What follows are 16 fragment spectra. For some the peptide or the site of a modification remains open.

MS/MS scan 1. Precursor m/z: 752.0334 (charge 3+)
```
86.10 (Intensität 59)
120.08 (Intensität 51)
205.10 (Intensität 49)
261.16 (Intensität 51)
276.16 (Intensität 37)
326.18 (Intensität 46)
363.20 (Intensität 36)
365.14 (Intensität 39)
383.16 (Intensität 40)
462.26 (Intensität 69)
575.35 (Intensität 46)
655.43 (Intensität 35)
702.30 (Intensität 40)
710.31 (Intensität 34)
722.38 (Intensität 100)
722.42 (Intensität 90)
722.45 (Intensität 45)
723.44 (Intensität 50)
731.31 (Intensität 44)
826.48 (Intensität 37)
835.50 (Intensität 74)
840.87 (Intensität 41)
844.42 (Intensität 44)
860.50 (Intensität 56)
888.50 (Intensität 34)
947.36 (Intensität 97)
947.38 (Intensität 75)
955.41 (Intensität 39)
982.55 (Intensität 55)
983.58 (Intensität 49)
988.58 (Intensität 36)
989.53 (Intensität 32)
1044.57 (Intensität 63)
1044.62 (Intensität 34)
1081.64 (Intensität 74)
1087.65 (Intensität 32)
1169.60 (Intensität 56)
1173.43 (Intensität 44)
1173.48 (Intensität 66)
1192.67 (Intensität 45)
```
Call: NMHSFNTDPEVFIFLVSTR [0.99]
Precursor error: -4.6 ppm; Intensity explained: 45%; Species: Homo sapiens
Interpreted peaks: 86.10 imm. L/I; 120.08 imm. F; 261.16 internal FI; 363.20 y3; 365.14 b3-H2O; 462.26 y4; 575.35 y5; 710.31 b12 2+; 722.42 y6; 731.31 b6; 835.50 y7; 947.36 b8; 982.55 y8; 1081.64 y9; 1173.48 b10; 1192.67 y10-H2O

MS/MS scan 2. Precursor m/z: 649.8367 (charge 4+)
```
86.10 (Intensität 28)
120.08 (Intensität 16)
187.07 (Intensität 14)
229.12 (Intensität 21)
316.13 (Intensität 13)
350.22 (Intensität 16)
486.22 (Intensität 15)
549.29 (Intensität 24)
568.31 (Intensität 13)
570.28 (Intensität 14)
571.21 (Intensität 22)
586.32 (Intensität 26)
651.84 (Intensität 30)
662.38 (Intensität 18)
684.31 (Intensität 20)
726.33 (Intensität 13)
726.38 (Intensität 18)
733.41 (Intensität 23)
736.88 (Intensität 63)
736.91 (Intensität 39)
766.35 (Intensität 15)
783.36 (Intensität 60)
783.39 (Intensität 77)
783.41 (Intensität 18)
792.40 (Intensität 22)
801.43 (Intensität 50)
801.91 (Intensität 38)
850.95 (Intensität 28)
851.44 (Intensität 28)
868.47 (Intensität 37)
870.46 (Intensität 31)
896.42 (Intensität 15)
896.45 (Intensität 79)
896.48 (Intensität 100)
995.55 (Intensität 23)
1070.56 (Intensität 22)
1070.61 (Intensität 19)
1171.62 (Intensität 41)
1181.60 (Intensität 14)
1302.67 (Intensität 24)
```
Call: FNQDLDKVAAISLM(ox)FSTGSLIGPR [0.45]
Interpreted peaks: 86.10 imm. L/I; 350.22 y7 2+; 651.84 b12 2+; 783.41 y15 2+; 868.47 y17 2+; 870.46 y9-NH3; 1181.60 y11; 1302.67 b12

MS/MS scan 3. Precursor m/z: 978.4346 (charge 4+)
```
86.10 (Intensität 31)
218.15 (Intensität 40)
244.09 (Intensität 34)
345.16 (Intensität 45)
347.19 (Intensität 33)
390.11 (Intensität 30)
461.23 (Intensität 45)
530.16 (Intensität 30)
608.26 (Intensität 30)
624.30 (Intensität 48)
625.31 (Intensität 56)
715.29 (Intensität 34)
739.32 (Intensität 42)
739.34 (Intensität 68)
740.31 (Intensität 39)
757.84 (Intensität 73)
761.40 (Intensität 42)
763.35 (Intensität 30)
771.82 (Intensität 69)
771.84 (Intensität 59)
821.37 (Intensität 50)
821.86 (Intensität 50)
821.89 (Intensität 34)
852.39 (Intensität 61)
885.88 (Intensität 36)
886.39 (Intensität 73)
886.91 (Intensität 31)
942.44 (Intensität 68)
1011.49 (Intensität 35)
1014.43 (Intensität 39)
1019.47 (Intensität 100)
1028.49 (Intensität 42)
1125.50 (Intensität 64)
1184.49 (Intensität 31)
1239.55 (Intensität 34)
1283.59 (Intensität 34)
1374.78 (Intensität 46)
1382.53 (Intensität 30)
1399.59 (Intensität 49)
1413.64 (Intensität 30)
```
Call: (pyro)-QGDQPVRC(cam)GQFDGLVELATIC(cam)ALC(cam)NDSALDYNEAK [0.90]
Precursor error: -13.2 ppm; Intensity explained: 35%; Species: Homo sapiens
Interpreted peaks: 86.10 imm. L/I; 218.15 y2; 347.19 y3; 390.11 internal C(cam)ND; 461.23 y4; 608.26 b6; 624.30 y5; 739.32 y6; 852.39 y7; 1019.47 b19-NH3 2+; 1125.50 y10; 1239.55 y11; 1382.53 y12-NH3; 1399.59 y12

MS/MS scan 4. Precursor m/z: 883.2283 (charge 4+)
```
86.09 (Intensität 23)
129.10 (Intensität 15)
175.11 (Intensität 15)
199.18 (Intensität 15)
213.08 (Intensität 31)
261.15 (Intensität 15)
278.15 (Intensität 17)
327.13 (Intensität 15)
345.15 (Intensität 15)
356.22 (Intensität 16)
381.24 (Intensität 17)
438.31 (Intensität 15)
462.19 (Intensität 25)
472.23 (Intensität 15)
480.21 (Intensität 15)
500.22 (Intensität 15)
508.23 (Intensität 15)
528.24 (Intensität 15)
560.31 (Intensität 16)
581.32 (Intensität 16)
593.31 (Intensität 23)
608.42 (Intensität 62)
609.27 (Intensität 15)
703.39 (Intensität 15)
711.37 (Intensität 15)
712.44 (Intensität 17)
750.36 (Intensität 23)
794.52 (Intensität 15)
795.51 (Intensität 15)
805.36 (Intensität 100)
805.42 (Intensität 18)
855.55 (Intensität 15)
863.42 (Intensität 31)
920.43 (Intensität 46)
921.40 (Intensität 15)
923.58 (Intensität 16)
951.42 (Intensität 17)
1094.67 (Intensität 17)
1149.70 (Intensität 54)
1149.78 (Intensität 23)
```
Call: LLESVGLKPIVPDGGYFIIADVSLLDPDLSDMK [0.60]
Interpreted peaks: 86.09 imm. L/I; 129.10 y1-H2O; 199.18 a2; 278.15 y2; 356.22 b3; 462.19 y4-H2O; 480.21 y4; 581.32 b6-H2O; 593.31 y5

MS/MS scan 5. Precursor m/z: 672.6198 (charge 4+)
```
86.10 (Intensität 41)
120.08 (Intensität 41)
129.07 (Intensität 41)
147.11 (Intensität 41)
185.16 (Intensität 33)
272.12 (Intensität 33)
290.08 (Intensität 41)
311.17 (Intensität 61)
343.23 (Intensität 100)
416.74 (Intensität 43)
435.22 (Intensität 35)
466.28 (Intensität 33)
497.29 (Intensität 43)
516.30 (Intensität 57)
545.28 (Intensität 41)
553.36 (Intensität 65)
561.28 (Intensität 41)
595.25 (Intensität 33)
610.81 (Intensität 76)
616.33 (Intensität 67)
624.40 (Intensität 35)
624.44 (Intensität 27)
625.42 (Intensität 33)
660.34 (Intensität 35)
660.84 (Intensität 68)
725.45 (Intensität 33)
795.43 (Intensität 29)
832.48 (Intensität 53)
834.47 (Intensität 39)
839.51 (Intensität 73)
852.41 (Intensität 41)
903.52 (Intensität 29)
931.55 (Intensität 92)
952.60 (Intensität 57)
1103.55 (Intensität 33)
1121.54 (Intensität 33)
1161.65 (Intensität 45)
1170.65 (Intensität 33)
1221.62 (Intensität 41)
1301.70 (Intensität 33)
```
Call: EC(cam)PPGRPDVLVVVVSMLNTAPLPVK [0.90]
Precursor error: -1.8 ppm; Intensity explained: 35%; Species: Homo sapiens
Interpreted peaks: 86.10 imm. L/I; 290.08 b2; 343.23 y3; 553.36 y5; 561.28 b10 2+; 610.81 b11 2+; 624.40 y6; 660.34 b12 2+; 725.45 y7; 839.51 y8; 1103.55 b10-H2O; 1121.54 b10; 1170.65 y11

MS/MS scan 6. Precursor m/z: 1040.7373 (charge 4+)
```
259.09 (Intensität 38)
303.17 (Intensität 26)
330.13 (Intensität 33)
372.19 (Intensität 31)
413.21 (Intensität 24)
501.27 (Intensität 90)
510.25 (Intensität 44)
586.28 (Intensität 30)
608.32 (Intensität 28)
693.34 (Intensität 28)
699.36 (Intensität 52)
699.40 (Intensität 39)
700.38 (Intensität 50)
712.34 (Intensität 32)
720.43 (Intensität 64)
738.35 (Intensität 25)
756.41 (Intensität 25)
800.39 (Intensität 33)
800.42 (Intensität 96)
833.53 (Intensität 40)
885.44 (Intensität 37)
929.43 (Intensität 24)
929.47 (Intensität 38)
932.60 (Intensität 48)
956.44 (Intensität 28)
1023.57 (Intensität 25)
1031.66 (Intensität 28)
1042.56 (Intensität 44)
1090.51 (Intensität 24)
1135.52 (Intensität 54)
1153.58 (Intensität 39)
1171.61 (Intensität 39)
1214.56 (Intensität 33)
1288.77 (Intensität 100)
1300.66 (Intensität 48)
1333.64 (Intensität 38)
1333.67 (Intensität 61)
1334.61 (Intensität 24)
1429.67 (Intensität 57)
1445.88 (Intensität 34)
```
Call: GLGC(cam)QTLGPHNPTPPPSLDMFAEELAEEELETPTPTQR [0.60]
Interpreted peaks: 303.17 y2; 330.13 internal AEE; 501.27 y4; 699.36 y6; 712.34 b7-H2O; 800.42 y7; 929.47 y8; 1042.56 y9; 1135.52 b11; 1153.58 y10-H2O; 1171.61 y10; 1214.56 b12-H2O; 1333.64 b13; 1429.67 y12

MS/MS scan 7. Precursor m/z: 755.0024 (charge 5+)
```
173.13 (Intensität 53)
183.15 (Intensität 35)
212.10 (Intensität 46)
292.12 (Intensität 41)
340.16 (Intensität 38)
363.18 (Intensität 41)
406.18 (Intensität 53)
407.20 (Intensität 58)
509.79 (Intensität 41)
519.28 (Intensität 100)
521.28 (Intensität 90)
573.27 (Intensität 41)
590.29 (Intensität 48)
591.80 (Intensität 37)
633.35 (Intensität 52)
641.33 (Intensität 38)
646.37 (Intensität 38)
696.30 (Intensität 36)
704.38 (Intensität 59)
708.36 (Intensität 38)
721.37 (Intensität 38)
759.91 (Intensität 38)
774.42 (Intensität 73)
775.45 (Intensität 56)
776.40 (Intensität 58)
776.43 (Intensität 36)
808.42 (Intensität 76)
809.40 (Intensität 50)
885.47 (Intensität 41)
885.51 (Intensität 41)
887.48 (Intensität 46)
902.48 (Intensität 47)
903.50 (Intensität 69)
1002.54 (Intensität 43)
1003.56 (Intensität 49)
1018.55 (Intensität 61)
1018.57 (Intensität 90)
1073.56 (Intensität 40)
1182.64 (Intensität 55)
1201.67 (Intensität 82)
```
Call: NSFGLAPAAPLQVHAPLSPNQTVEISLPLSTVGSVMK [0.60]
Interpreted peaks: 340.16 internal PNQ; 509.79 y10 2+; 521.28 y5; 573.27 b6-NH3; 590.29 b6; 646.37 internal PLQVHA; 808.42 y8; 903.50 y9-H2O; 1018.55 y10; 1201.67 y12-NH3

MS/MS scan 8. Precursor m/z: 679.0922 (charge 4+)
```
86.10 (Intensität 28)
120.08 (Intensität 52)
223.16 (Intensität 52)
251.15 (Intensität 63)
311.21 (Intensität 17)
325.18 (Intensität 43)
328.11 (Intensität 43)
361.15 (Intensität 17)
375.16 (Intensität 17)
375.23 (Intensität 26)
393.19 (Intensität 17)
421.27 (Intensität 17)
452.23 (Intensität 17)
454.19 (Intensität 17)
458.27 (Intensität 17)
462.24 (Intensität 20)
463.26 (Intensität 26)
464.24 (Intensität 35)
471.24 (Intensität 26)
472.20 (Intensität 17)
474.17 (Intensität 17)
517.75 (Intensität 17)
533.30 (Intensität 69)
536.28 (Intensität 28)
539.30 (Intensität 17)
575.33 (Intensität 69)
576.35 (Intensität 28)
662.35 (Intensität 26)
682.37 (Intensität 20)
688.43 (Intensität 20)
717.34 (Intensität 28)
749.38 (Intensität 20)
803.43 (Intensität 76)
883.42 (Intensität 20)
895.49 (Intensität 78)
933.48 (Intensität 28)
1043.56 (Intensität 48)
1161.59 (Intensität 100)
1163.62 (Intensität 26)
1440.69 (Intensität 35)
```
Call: HLPNLLDETQIFSYFSQFGTVTR [0.90]
Precursor error: -5.5 ppm; Intensity explained: 49%; Species: Homo sapiens
Interpreted peaks: 86.10 imm. L/I; 120.08 imm. F; 223.16 a2; 251.15 b2; 325.18 internal LPN; 375.23 y3; 458.27 y4-H2O; 462.24 b4; 533.30 y5; 575.33 b5; 662.35 y6-H2O; 688.43 b6; 803.43 b7; 1161.59 b10

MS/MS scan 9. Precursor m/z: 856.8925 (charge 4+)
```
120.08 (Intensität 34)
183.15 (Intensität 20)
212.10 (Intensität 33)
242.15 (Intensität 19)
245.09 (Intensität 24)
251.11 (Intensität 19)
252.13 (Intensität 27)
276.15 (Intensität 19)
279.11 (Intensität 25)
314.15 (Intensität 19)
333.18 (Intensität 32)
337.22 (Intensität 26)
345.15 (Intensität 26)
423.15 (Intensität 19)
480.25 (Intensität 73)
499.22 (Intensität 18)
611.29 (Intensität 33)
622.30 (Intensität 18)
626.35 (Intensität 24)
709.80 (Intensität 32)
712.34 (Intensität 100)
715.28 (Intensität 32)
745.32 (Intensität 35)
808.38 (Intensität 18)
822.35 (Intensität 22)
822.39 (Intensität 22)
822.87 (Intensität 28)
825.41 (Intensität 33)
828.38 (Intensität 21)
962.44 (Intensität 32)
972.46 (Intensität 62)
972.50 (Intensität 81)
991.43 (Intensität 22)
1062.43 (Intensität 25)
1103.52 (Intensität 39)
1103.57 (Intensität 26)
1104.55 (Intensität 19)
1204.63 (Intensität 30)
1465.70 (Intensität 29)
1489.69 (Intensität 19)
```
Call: NPTDEYLDAMMNEAPGPINFTMFLTMFGEK [0.90]
Precursor error: +6.9 ppm; Intensity explained: 43%; Species: Homo sapiens
Interpreted peaks: 120.08 imm. F; 212.10 b2; 276.15 y2; 333.18 y3; 480.25 y4; 611.29 y5; 712.34 y6; 808.38 y7-NH3; 825.41 y7; 972.50 y8; 1103.52 y9; 1465.70 y12

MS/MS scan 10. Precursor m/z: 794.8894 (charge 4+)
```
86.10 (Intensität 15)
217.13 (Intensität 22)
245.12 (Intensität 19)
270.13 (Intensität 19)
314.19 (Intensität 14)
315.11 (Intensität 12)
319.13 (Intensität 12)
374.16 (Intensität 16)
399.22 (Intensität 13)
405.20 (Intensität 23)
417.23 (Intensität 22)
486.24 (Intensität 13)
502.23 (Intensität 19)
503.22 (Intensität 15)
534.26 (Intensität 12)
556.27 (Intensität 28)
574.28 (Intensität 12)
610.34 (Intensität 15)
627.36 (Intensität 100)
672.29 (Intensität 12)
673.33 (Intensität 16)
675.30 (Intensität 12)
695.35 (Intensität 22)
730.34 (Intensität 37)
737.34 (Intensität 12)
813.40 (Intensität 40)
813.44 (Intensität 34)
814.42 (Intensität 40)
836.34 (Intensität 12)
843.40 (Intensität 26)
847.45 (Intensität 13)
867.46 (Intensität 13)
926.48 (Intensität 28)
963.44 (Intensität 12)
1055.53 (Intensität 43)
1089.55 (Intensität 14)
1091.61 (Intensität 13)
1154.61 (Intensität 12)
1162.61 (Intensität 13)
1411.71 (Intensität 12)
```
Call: ASQTSVYLQEWDIPFEQVELGEPIGQGR [0.90]
Precursor error: -5.6 ppm; Intensity explained: 42%; Species: Homo sapiens
Interpreted peaks: 86.10 imm. L/I; 314.19 y6 2+; 399.22 internal VELG; 417.23 y4; 502.23 internal PFEQ; 556.27 b6-H2O; 574.28 b6; 610.34 y6-NH3; 627.36 y6; 730.34 internal PFEQVE; 737.34 b7; 1055.53 y10; 1154.61 y11; 1411.71 y13

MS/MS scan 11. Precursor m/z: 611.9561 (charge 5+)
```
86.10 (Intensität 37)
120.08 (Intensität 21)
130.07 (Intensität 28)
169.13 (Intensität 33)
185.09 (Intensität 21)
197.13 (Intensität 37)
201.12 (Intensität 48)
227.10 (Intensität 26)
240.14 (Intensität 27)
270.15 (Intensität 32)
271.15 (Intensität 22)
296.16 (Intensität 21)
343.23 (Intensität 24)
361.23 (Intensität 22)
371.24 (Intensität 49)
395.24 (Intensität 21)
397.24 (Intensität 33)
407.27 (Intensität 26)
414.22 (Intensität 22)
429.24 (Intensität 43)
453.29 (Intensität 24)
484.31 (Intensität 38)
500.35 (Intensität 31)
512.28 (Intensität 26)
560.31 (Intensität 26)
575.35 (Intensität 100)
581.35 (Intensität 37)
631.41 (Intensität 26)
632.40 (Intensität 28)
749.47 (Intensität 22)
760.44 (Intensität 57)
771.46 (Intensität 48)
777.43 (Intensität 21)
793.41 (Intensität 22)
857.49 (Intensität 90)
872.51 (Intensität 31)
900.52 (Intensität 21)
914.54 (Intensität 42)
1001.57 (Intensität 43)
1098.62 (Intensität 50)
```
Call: LGSLLPVLSPTSLPSPLPATLETPVPAFLK [0.60]
Interpreted peaks: 86.10 imm. L/I; 343.23 a4; 371.24 b4; 407.27 y3; 484.31 b5; 575.35 y5; 872.51 y8; 1001.57 y9

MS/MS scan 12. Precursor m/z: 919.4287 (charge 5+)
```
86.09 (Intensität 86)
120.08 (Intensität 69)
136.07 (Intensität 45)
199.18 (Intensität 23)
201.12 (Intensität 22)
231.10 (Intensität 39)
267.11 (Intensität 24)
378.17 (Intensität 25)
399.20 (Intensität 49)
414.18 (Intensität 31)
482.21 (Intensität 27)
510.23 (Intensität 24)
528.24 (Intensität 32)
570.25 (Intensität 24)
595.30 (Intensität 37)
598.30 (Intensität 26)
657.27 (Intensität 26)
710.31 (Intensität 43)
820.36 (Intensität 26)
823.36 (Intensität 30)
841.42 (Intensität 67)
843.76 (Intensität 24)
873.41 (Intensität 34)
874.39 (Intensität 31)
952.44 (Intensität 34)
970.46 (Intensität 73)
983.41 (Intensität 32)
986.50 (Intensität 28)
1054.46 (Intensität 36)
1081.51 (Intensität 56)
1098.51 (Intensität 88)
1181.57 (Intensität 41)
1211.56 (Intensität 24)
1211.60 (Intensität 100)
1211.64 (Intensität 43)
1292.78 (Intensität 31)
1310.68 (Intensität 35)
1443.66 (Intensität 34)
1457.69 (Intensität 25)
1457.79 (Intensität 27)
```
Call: ANQDSGPGLSLEEFIAFEHPEEVDYMTEFVIQEALEEHDK [0.60]
Interpreted peaks: 86.09 imm. L/I; 201.12 internal LS; 231.10 internal TE; 267.11 internal EH; 378.17 internal VDY; 399.20 y3; 510.23 y4-H2O; 528.24 y4; 570.25 internal PEEVD; 823.36 b9-NH3; 841.42 y7; 952.44 y8-H2O; 970.46 y8; 1081.51 y9-NH3; 1098.51 y9; 1211.60 y10; 1310.68 y11

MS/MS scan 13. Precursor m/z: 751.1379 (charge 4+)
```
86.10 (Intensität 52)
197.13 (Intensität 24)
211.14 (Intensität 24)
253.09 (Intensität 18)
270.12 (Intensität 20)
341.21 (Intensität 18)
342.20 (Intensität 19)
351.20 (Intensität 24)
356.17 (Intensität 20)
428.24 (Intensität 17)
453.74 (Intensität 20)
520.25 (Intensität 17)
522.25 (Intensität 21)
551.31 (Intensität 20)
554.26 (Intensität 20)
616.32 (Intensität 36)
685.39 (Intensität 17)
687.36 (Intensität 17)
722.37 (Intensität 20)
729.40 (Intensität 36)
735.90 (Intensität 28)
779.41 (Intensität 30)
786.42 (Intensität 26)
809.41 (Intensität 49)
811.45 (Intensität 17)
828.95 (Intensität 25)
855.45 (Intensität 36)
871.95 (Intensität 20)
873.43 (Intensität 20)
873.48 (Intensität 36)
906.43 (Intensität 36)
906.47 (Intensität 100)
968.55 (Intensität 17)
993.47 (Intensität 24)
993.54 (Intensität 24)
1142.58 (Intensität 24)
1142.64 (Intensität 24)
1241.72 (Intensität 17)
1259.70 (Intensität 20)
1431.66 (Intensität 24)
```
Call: KVDSSVLGSLSSVPLTGFSFSPGNSSLFGK [0.90]
Precursor error: -7.3 ppm; Intensity explained: 53%; Species: Homo sapiens
Interpreted peaks: 86.10 imm. L/I; 197.13 internal VP; 211.14 b2-NH3; 351.20 y3; 428.24 b9-H2O 2+; 453.74 y9 2+; 551.31 y5; 616.32 b6; 729.40 b7; 809.41 y8; 855.45 b9-H2O; 871.95 y17 2+; 873.48 b9; 906.47 y9; 968.55 b10-H2O; 1259.70 b13; 1431.66 y14

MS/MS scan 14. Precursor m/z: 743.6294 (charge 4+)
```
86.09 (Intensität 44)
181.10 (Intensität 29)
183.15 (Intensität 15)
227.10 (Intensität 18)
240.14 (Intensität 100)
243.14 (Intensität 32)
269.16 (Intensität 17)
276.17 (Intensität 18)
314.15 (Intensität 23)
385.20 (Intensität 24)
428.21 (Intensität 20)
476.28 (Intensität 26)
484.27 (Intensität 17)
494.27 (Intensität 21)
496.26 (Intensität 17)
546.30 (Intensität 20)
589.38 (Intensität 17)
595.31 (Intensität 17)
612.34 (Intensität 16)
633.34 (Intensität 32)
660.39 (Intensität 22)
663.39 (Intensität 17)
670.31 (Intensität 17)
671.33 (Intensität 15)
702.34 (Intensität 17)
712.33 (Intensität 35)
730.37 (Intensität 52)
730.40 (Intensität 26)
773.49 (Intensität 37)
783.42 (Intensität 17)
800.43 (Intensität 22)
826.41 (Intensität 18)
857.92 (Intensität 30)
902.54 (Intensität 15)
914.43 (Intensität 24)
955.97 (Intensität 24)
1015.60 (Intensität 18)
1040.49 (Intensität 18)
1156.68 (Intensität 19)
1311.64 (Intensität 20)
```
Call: ISPPVDLEYQYMLEHVITLPSAAQTR [0.60]
Interpreted peaks: 86.09 imm. L/I; 276.17 y2; 476.28 b5-H2O; 546.30 y5; 633.34 y6; 730.40 y7; 1156.68 y11

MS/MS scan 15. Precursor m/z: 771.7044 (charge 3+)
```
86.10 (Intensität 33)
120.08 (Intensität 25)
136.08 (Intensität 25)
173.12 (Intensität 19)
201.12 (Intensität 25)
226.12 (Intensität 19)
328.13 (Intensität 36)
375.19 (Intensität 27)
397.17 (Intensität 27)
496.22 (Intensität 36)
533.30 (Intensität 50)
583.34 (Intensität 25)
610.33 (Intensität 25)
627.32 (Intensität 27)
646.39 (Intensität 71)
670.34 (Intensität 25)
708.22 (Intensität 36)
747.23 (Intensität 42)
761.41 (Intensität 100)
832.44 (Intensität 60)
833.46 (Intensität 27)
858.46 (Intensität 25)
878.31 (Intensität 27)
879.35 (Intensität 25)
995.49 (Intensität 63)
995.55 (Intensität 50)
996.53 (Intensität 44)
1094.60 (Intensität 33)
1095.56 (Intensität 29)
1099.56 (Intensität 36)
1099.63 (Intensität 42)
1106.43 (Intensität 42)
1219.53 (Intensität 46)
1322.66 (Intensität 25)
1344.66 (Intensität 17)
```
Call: NGSC(cam)SSDGLLDLVYADLGTLSR [0.90]
Precursor error: -1.8 ppm; Intensity explained: 50%; Species: Homo sapiens
Interpreted peaks: 86.10 imm. L/I; 533.30 y5; 646.39 y6; 708.22 b7; 747.23 b8-H2O; 761.41 y7; 832.44 y8; 878.31 b9; 995.49 y9; 1094.60 y10; 1106.43 b11; 1219.53 b12; 1322.66 y12

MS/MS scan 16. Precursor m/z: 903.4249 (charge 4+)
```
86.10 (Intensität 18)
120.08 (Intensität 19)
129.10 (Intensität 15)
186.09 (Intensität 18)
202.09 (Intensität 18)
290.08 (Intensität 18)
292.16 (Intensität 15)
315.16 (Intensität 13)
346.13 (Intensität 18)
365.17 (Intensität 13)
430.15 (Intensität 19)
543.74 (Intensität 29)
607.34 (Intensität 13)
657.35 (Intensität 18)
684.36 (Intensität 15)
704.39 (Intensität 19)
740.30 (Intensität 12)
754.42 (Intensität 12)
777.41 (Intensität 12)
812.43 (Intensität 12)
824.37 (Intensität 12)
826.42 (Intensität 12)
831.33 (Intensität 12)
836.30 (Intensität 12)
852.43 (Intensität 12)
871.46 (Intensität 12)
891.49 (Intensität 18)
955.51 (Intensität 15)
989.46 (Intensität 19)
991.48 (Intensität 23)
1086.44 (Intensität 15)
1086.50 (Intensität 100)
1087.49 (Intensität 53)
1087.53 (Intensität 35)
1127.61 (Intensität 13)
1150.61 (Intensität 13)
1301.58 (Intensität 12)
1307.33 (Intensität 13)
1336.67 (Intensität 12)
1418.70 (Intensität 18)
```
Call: FDTVEDFWALYNHIQLSSNLMPGC(cam)DYSLFK [0.60]
Interpreted peaks: 120.08 imm. F; 129.10 y1-H2O; 543.74 y9 2+; 657.35 y5; 989.46 y8; 1086.50 y9

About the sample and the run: Species sampled: Homo sapiens. Shotgun proteome profiling of a human induced pluripotent stem cell line using a long monolithic silica C18 column without prefractionation. Replicate injections were measured to build a protein database; no experimental comparison is designed. Peptides were produced with trypsin as the protease. The instrument was TripleTOF 5600.